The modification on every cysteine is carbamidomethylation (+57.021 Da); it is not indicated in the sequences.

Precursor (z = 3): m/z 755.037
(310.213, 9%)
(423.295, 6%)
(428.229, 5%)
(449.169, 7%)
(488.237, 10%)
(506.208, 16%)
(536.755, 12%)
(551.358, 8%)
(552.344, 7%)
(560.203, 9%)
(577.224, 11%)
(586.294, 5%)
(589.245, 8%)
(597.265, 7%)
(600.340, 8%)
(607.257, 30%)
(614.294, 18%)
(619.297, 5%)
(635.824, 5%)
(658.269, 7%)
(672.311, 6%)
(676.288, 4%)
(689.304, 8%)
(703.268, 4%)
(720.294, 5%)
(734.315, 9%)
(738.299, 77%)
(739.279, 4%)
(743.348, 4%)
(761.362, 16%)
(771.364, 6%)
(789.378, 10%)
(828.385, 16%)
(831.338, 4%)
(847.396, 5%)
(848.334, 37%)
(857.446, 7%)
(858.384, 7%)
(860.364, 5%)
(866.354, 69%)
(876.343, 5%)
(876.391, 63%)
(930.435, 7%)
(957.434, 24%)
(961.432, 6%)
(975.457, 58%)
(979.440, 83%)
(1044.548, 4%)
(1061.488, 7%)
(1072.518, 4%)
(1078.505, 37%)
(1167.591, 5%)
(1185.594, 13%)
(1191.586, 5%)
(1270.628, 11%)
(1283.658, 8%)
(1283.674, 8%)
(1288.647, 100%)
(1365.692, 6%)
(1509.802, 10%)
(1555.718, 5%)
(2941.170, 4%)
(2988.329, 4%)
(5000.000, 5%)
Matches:
1. WLQDAFDVPLVIQMTDDEK | high, 99%
PTMs: none
Calculated mass: 2262.0878 Da
Backbone bonds with an ion: 12 of 18
Measured neutral mass: 2262.089 Da
Order not shown by the fragments: W1-Q3, D4-A5, D16-K19
Peak annotations:
506.208 → y4
607.257 → y5
738.299 → y6
866.354 → y7
979.440 → y8
1078.505 → y9
1191.586 → y10
1288.647 → y11
428.229 → b3
614.294 → b5
761.362 → b6
876.391 → b7
975.457 → b8
1072.518 → b9
1185.594 → b10
589.245 → y5-H2O
720.294 → y6-H2O
961.432 → y8-H2O
1061.488 → y9-NH3
1270.628 → y11-H2O
635.824 → y11-H2O++
597.265 → b5-NH3
743.348 → b6-H2O
858.384 → b7-H2O
1167.591 → b10-H2O
586.294 → a5
310.213 → internal VPL
423.295 → internal PLVI
449.169 → internal DAFD
551.358 → internal PLVIQ

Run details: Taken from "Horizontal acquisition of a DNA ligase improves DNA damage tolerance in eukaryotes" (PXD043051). The biological material was derived from Adineta vaga. The sample: material: whole animal soluble protein extract. Proteins were subjected to digestion with trypsin. Acquired on timsTOF Pro.